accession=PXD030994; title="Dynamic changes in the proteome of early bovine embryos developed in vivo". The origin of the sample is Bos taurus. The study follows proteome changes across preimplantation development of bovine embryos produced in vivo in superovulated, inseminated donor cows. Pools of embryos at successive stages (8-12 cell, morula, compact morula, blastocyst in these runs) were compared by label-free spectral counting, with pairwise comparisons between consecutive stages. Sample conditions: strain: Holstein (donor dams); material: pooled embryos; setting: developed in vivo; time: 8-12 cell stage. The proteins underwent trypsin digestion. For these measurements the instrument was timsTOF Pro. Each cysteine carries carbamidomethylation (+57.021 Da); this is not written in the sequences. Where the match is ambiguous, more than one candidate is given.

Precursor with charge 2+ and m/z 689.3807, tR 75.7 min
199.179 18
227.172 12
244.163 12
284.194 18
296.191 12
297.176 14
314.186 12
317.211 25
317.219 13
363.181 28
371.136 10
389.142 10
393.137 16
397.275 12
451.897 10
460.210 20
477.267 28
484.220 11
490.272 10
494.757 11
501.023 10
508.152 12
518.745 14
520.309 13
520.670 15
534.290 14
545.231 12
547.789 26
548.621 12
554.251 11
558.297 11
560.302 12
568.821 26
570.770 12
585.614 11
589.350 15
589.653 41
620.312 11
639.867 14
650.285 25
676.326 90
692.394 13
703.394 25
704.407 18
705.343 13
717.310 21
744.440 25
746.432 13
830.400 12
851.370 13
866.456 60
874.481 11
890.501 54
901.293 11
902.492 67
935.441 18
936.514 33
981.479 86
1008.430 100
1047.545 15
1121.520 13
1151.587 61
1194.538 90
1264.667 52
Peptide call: ILGLDYNIISEK, secure
Mods: none; Molecular formula: C63H104N14O20; Bond coverage: 9 of 11; Protein match: Outer dynein arm-docking complex subunit 2 (ODAD2, E1B8W3); Protein positions: 136-147; Species: Bos taurus; Order not fixed by the main ion series: S10-K12
Labelled peaks:
ion	m/z
y3	363.181
y5	589.350
y6	703.394
y7	866.456
y8	981.479
y9^2	547.789
y10	1151.587
y11	1264.667
b2	227.172
b3	284.194
b4	397.275
b8	902.492
a2	199.179
internal-DYN	393.137